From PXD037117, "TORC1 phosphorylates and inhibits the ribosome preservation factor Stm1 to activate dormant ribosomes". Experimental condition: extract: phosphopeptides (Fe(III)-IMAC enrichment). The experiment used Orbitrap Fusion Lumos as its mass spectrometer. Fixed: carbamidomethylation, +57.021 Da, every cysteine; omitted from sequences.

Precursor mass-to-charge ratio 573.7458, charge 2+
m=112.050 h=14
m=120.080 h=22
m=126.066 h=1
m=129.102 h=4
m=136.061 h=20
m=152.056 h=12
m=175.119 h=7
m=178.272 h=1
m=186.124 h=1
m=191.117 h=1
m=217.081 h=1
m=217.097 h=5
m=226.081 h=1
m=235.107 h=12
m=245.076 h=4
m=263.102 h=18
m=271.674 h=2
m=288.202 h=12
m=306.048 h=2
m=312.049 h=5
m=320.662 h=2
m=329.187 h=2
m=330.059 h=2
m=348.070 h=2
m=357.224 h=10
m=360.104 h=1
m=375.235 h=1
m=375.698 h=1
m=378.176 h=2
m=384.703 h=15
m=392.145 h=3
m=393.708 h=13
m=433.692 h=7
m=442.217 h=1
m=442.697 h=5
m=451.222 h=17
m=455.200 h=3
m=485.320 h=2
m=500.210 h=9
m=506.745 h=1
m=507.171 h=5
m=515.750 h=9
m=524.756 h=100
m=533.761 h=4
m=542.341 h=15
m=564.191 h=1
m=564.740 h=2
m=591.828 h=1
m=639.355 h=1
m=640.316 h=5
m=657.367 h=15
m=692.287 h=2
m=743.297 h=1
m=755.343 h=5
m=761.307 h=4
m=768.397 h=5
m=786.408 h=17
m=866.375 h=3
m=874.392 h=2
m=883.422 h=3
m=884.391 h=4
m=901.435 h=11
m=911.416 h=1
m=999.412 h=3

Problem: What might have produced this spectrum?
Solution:
- FDEDGKS[+79.9663]IR 99%

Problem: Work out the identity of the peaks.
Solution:
  175.119 y1 +R
  288.202 y2 +I
  455.200 y3 +S[+79.9663]
  640.316 y5 +GK
  320.662 y5²⁺
  755.343 y6 +D
  378.176 y6²⁺
  884.391 y7 +E
  442.697 y7²⁺
  999.412 y8 +D
  500.210 y8²⁺
  263.102 b2 +FD
  392.145 b3 +E
  507.171 b4 +D
  564.191 b5 +G
  692.287 b6 +K
  357.224 y3-H3PO4
  485.320 y4-H3PO4
  542.341 y5-H3PO4
  271.674 y5-H3PO4²⁺
  657.367 y6-H3PO4
  329.187 y6-H3PO4²⁺
  786.408 y7-H3PO4
  866.375 y7-H2O
  393.708 y7-H3PO4²⁺
  433.692 y7-H2O²⁺
  901.435 y8-H3PO4
  451.222 y8-H3PO4²⁺
  761.307 b7-H3PO4
  874.392 b8-H3PO4
  235.107 a2
  524.756 precursor-H3PO4²⁺
  564.740 precursor-H2O²⁺
  186.124 GK internal
  217.081 DE-CO internal
  245.076 DE internal
  360.104 DED internal
  120.080 immonium F

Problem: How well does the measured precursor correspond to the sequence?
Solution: The theoretical value, m/z 573.7450, yields a relative error of +1.4 ppm.

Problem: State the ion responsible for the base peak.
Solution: Peak m/z 524.756 -> precursor-H3PO4²⁺: the whole peptide after loss of phosphoric acid.